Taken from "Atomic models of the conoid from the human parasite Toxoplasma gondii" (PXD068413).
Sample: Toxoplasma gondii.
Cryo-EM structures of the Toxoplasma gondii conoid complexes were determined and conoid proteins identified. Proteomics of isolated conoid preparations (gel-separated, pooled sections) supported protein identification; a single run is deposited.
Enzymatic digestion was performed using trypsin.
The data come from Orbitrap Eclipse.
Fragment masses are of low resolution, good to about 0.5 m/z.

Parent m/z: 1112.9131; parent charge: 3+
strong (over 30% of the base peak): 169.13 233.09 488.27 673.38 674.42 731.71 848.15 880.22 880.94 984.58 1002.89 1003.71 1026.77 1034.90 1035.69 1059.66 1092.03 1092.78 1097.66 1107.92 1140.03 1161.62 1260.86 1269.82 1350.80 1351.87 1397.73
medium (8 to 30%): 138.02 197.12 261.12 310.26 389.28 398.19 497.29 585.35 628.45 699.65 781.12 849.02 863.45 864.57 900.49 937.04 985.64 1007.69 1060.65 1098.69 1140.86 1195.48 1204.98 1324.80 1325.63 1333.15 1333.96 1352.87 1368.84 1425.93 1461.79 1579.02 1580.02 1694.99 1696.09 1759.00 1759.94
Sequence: IFAGVNAEKEPIPVLPTVHYNM[+15.9949]GGIPTNWR, 0.90
Modified residues: oxidation on M22
Elemental formula: C153H234N40O42S
Precursor mass error: +1.5 ppm
Cleavages seen: 11 of 29
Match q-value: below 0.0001
Species: Toxoplasma gondii
Observed mass: 3335.717 Da
Residues whose order the peaks leave open: I1-F2, N6-E10, P11-I12, P13-L15, P16-V18, N21-M22, G23-R30
Peak labels:
* 233.09 = a2
* 261.12 = b2
* 389.28 = b4
* 488.27 = b5
* 585.35 = b6-NH3
* 673.38 = y5 or b7
* 781.12 = b15-H2O++ or y13++
* 880.22 = y15++
* 900.49 = y8
* 1002.89 = y27+++
* 1034.90 = y18++
* 1059.66 = b10
* 1060.65 = b10 isotope
* 1140.03 = y20++
* 1161.62 = y10
* 1269.82 = b12
* 1324.80 = y11
* 1333.15 = y23++ or b25++
* 1461.79 = y12
* 1579.02 = b15
* 1580.02 = b15 isotope
* 1759.00 = b17-H2O or y15